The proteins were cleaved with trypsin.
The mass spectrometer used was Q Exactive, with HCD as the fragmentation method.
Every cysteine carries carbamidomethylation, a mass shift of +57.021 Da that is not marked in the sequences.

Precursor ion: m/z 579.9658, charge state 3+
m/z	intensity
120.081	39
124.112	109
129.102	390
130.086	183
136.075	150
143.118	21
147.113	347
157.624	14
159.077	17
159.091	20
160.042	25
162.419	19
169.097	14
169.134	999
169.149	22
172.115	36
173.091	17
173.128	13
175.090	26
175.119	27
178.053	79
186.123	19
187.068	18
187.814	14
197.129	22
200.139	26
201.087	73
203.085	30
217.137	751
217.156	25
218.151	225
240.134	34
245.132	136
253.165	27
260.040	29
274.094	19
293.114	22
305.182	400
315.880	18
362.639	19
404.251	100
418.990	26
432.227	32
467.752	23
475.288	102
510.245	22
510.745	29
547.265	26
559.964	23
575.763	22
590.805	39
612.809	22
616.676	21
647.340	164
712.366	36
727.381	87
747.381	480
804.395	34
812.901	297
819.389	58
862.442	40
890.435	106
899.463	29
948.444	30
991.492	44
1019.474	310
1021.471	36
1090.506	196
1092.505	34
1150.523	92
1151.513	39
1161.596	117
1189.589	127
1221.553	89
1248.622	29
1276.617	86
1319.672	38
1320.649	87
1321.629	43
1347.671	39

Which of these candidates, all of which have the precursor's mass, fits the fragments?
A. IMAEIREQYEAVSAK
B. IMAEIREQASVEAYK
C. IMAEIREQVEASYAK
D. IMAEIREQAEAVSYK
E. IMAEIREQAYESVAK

IMAEIREQYEAVSAK, candidate A. Tally of matched b and y ions: 10 for A, 6 for B, 7 for C, 6 for D and 8 for E.

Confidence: 0.99
Assigned peaks:
217.14,a2
747.38,y13++
305.18,y3
129.10,y1-H2O
147.11,y1
812.90,y14++
218.15,y2
130.09,y1-NH3
647.34,y11++
136.08,Y immonium
245.13,b2
475.29,y5
404.25,y4
201.09,int AE
590.81,y10++
804.40,y14-NH3++
203.09,int MA
175.09,int MA-CO
200.14,y2-H2O
293.11,int YE
159.08,int SA
173.09,int AE-CO